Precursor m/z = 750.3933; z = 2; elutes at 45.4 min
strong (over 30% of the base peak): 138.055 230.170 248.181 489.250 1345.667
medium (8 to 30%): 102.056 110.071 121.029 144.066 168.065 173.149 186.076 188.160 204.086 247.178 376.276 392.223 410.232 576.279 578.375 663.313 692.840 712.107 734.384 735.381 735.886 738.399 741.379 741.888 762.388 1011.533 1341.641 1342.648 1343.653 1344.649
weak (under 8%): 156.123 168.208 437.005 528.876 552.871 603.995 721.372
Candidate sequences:
1) [TMT6plex]-SGDSSVC[Carbamidomethyl]TTK[TMT6plex], 99%
Mass error: +1.2 ppm
Share of listed intensity explained: 36%
Bonds covered: 6 of 9
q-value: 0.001
Protein match: Plasma kallikrein (KLKB1, A0A8C0NP43)
Taxon: Canis lupus
Observed mass: 1498.772 Da
Stretches of unproven order: S1-D3
Assignments: 376.276 y_1; 578.375 y_3; 738.399 y_4; 1011.533 y_7; 489.250 b_3; 576.279 b_4; 663.313 b_5; 762.388 b_6; 721.372 y_4-NH3; 410.232 y_5-H2O++; 734.384 a_6; 741.379 precursor-H2O++; 741.888 precursor-NH3++; 230.170 tag ion

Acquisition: The sample analysed here came from Canis lupus familiaris. CSF proteins (35 µg) reduced, alkylated, acetone-precipitated, trypsin-digested, TMT 10-plex labelled with pooled internal standard (131); nano-LC on 50 cm PepMap C18, 120 min gradient, Q Exactive Plus positive DDA Top8. Sample details: material: cerebrospinal fluid; multiplexed groups: intervertebral disc herniation and healthy control, with pooled internal standard. Proteins were cut into peptides with trypsin. What were the spectra measured on? Q Exactive Plus.